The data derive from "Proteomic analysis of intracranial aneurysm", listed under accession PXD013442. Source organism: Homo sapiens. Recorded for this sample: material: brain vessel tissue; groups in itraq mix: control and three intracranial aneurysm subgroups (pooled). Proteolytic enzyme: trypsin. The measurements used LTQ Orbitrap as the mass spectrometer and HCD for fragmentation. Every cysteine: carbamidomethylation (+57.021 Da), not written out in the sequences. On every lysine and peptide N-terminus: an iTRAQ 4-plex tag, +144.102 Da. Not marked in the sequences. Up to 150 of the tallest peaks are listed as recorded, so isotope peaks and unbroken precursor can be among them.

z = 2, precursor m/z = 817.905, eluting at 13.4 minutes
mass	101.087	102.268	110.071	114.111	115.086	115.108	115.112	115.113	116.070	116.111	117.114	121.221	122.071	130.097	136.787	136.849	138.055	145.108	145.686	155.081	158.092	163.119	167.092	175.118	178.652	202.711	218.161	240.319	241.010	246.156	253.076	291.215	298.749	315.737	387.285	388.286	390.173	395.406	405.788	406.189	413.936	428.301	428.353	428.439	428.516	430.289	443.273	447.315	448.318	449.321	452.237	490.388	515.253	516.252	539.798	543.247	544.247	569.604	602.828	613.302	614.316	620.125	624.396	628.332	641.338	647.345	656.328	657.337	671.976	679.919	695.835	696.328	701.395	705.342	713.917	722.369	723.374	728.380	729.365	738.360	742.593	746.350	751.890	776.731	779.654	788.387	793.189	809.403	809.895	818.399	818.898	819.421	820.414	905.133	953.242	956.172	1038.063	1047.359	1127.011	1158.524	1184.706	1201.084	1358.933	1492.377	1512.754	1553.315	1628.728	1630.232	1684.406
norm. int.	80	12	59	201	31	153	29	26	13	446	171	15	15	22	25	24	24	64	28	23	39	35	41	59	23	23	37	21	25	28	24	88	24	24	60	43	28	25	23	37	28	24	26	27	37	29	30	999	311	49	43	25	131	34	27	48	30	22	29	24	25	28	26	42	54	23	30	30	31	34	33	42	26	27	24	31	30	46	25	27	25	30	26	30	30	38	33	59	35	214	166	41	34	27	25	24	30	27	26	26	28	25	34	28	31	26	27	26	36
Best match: TCHIQECDKR
Assignment confidence: 0.99
PTMs: only the fixed ones
Formula: C60[13C]6H111N21[15N]2O21S2
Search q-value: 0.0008
Source protein: Thrombospondin-1 (THBS1, P07996)
Protein positions: 422-431
Stretches of unproven order: Q5-E6, C7-D8
Ions assigned: 175.118 is y1+; 447.315 is y2+; 722.369 is y4+; 246.156 is b1+; 406.189 is b2+; 543.247 is b3+; 656.328 is b4+; 158.092 is y1-NH3+; 430.289 is y2-NH3+; 705.342 is y4-NH3+; 218.161 is a1+; 515.253 is a3+; 628.332 is a4+; 110.071 is immonium H; 145.108 is tag ion; 114.111 is reporter; 115.108 is reporter; 115.112 is reporter; 115.113 is reporter; 116.111 is reporter; 117.114 is reporter; 448.318 is y2+ M+1; 449.321 is y2+ M+2; 516.252 is a3+ M+1; 544.247 is b3+ M+1; 723.374 is y4+ M+1